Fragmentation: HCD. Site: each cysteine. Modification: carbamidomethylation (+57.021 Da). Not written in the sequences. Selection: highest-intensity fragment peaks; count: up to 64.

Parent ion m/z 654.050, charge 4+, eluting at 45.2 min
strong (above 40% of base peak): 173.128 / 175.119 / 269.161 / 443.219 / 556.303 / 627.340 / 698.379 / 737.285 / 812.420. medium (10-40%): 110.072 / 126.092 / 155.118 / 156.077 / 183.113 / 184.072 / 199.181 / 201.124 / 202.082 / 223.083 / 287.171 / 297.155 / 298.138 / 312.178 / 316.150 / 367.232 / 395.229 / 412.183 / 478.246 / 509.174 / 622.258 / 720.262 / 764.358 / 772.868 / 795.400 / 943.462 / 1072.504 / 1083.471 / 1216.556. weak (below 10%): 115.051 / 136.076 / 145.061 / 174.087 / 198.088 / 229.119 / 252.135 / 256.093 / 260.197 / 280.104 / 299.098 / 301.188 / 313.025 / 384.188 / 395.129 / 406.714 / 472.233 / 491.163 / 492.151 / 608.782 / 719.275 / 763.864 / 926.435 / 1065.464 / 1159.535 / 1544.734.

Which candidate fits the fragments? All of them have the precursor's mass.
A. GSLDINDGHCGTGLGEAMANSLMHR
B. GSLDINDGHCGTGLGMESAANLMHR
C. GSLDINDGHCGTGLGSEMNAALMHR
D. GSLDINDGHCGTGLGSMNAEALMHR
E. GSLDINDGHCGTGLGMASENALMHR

C

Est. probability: 90%
Annotated peaks: 110.072 is immonium H; 145.061 is b2; 173.128 is int SL-CO; 175.119 is y1; 183.113 is int SL-H2O; 201.124 is int SL; 229.119 is int LD; 298.138 is int SLD-H2O; 312.178 is y2; 316.150 is int SLD; 406.714 is y7 2+; 443.219 is y3; 472.233 is y8 2+; 556.303 is y4; 608.782 is y11 2+; 627.340 is y5; 698.379 is y6; 763.864 is y15-H2O 2+; 764.358 is y15-NH3 2+; 772.868 is y15 2+; 795.400 is y7-NH3; 812.420 is y7; 926.435 is y8-NH3; 943.462 is y8; 1072.504 is y9; 1159.535 is y10; 1216.556 is y11; 1544.734 is y15